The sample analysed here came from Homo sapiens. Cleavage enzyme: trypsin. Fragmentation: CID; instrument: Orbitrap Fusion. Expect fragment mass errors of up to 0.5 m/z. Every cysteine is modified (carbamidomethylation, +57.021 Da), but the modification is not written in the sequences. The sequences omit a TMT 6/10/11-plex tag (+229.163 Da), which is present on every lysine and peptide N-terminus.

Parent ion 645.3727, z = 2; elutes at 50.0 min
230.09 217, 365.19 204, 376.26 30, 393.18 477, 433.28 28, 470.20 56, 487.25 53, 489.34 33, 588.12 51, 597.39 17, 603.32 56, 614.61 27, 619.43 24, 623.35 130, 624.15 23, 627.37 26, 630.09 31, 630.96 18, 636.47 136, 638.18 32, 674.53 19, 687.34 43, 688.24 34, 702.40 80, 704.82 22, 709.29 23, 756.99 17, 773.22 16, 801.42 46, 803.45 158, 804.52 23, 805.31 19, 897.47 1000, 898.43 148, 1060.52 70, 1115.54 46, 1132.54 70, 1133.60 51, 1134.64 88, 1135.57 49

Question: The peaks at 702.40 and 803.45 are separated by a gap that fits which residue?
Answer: gap=101.05; residue=threonine (T); residue mass=101.05

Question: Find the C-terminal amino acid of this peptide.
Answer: Arginine (R)

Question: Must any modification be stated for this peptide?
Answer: No modifications to list.

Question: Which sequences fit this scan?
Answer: YPIVTPSQR 99%

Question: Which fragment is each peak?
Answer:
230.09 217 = ?, 365.19 204 = a1, 376.26 30 = ?, 393.18 477 = b1, 433.28 28 = ?, 470.20 56 = y4-NH3, 487.25 53 = y4, 489.34 33 = ?, 588.12 51 = ?, 597.39 17 = ?, 603.32 56 = b3, 614.61 27 = ?, 619.43 24 = ?, 623.35 130 = ?, 624.15 23 = ?, 627.37 26 = ?, 630.09 31 = ?, 630.96 18 = ?, 636.47 136 = p-H2O++, 638.18 32 = ?, 674.53 19 = ?, 687.34 43 = y6, 688.24 34 = ?, 702.40 80 = b4, 704.82 22 = ?, 709.29 23 = ?, 756.99 17 = ?, 773.22 16 = ?, 801.42 46 = ?, 803.45 158 = b5, 804.52 23 = b5 isotope, 805.31 19 = ?, 897.47 1000 = y8, 898.43 148 = y8 isotope, 1060.52 70 = ?, 1115.54 46 = b8, 1132.54 70 = ?, 1133.60 51 = ?, 1134.64 88 = ?, 1135.57 49 = ?

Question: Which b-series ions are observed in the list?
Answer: b1, b3, b4, b5 and b8.

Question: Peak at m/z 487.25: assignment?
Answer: Peak m/z 487.25 -> y4: the last 4 residues (PSQR), charge 1+.

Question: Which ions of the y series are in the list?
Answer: y4, y6 and y8.